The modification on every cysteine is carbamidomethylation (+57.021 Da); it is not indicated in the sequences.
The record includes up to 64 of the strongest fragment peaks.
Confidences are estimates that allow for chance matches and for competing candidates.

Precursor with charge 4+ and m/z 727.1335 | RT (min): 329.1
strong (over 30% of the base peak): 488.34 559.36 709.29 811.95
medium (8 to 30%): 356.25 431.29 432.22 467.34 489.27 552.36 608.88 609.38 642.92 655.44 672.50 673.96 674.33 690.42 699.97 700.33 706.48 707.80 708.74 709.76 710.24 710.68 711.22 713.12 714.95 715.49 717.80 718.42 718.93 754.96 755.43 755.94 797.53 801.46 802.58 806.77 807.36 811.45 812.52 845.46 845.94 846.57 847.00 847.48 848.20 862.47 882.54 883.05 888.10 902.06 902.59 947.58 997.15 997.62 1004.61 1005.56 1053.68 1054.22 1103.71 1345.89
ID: LGGGAPVYM(ox)AAVLEYLAAEVLELAGNAAR
How sure: 55%
Close rivals: VGAGAPVYLAAVM(ox)EYLAAEVLELAGNAAR (40%)
More than one peptide fits the precursor and some of the fragments.
Measured neutral mass: 2904.505 Da
Peak assignments (top candidate):
488.34  y5
559.36  y6
552.36  b7
1103.71  b12
847.00  b17^2
1004.61  b11
754.96  b15^2
882.54  b18^2
715.49  b8
802.58  b16-H2O^2
862.47  b9
672.50  y7
489.27  y5 M+1
845.46  y16^2 or b9-NH3
811.45  b16^2
801.46  y8
356.25  b5
431.29  y4
655.44  y7-NH3
1345.89  b14
1005.56  b11 M+1
642.92  y13^2
902.06  y17^2

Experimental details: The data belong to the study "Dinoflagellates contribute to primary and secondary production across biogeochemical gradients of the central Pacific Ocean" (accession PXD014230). Metaproteomic study of protist (especially dinoflagellate) metabolism along a meridional transect of the central Pacific Ocean spanning oligotrophic to equatorial upwelling waters. Particulate biomass was collected by large-volume in situ pumps at several stations and depths from 20 to 1,900 m. Experimental condition: organism: marine plankton community; material: particulate biomass on filter; setting: 200 m depth; station: 5. The digesting enzyme was trypsin. Mass spectrometer: Orbitrap Fusion. Fragment masses are of low resolution, good to about 0.5 m/z.